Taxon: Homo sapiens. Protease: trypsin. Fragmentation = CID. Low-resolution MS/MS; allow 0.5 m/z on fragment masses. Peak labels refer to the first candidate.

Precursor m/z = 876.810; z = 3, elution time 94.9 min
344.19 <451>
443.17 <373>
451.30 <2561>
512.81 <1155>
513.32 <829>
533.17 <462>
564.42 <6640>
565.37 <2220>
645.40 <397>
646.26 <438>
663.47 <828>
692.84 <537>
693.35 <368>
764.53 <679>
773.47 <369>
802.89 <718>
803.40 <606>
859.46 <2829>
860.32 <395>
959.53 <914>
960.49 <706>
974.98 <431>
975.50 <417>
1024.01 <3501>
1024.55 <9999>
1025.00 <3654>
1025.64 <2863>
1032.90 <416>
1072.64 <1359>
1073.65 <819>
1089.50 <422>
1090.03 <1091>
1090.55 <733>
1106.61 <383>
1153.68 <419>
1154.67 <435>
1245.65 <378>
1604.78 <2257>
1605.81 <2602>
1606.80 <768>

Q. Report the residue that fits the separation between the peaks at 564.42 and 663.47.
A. Delta = 99.05; match: valine (V) (residue mass 99.07).

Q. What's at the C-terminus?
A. The residue is lysine (K).

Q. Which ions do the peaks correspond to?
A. 451.30 (y1), 512.81 (y6^2), 564.42 (y2), 565.37 (y2 13C), 645.40 (b3), 663.47 (y3), 692.84 (y9^2), 764.53 (y4), 773.47 (b4), 802.89 (b12^2), 959.53 (b6), 960.49 (b6 13C), 1024.01 (b16-H2O^2), 1024.55 (y6), 1032.90 (b16^2), 1072.64 (b7), 1073.65 (b7 13C), 1090.03 (b17^2), 1153.68 (y7), 1604.78 (b12), 1605.81 (b12 13C)

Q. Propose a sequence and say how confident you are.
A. [TMTpro]-VLQQGEIGDC[Carbamidomethyl]AEPYTVIK[TMTpro] (confident)

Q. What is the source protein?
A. Dedicator of cytokinesis protein 8 (DOCK8, Q8NF50), residues 352 to 369.

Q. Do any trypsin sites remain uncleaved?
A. Zero missed sites.

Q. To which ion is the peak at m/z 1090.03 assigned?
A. The m/z 1090.03 peak is b17^2, meaning the first 17 residues (VLQQGEIGDCAEPYTVI), charge 2+.

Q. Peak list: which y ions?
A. y1, y2, y3, y4, y6, y7 and y9.